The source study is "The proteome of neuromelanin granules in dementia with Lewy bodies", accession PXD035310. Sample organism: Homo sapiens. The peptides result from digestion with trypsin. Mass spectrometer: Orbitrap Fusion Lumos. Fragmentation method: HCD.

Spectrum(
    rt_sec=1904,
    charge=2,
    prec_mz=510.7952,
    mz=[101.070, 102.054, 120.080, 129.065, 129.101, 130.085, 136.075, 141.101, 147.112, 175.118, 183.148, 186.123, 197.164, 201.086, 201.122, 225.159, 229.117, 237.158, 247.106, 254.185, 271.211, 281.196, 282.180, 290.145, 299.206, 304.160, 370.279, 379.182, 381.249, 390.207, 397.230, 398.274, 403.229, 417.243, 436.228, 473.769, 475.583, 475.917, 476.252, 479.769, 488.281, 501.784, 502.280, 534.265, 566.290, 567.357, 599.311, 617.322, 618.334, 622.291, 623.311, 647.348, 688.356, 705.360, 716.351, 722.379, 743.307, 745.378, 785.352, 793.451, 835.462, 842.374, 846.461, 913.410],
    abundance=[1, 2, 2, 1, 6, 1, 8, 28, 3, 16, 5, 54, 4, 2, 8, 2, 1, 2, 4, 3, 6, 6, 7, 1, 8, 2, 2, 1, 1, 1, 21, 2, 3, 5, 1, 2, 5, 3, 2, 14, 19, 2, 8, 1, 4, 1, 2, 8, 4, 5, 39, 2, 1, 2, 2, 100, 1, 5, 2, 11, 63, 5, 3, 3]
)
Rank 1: [Carbamidomethyl]-KLVGYLDR
Probability: 65%
Other possibilities: K[Carbamidomethyl]LVGYLDR 20%
Protein: Prosaposin (PSAP, P07602)
Protein's organism: Homo sapiens
Neutral mass: 1019.576 Da
Annotated peaks (best match): {"175.12": "y1", "290.15": "y2", "403.23": "y3", "566.29": "y4", "623.31": "y5", "722.38": "y6", "835.46": "y7", "186.12": "b1", "299.21": "b2", "398.27": "b3", "846.46": "b7", "281.20": "b2-18", "282.18": "b2-17", "381.25": "b3-17", "271.21": "a2", "370.28": "a3", "501.78": "parent-18(2+)", "502.28": "parent-17(2+)", "201.12": "int(LD-28)", "229.12": "int(LD)", "136.08": "imm. Y"}